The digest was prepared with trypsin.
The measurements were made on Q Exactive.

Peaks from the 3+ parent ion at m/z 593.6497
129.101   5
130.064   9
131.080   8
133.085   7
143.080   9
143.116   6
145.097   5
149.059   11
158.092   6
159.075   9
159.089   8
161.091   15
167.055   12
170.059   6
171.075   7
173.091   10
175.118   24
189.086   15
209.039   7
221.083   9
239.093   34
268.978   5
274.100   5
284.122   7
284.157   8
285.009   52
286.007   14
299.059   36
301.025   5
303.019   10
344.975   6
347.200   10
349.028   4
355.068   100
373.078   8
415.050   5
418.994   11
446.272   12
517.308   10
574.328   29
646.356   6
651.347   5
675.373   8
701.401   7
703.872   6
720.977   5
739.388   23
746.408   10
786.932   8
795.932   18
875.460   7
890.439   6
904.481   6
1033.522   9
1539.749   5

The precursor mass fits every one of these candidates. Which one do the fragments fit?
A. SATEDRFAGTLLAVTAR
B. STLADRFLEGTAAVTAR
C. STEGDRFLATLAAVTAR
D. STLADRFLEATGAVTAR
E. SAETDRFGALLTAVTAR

Best fit: D
The b and y ion matches total 5 for A, 13 for B, 6 for C, 15 for D and 6 for E.

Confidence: 0.99
Peaks accounted for: 175.118 = y1, 347.200 = y3, 446.272 = y4, 517.308 = y5, 574.328 = y6, 675.373 = y7, 746.408 = y8, 875.460 = y9, 646.356 = y12^2+, 703.872 = y13^2+, 739.388 = y14^2+, 795.932 = y15^2+, 189.086 = b2, 904.481 = b8, 1033.522 = b9, 158.092 = y1-17, 786.932 = y15-18^2+, 171.075 = b2-18, 284.157 = b3-18, 161.091 = a2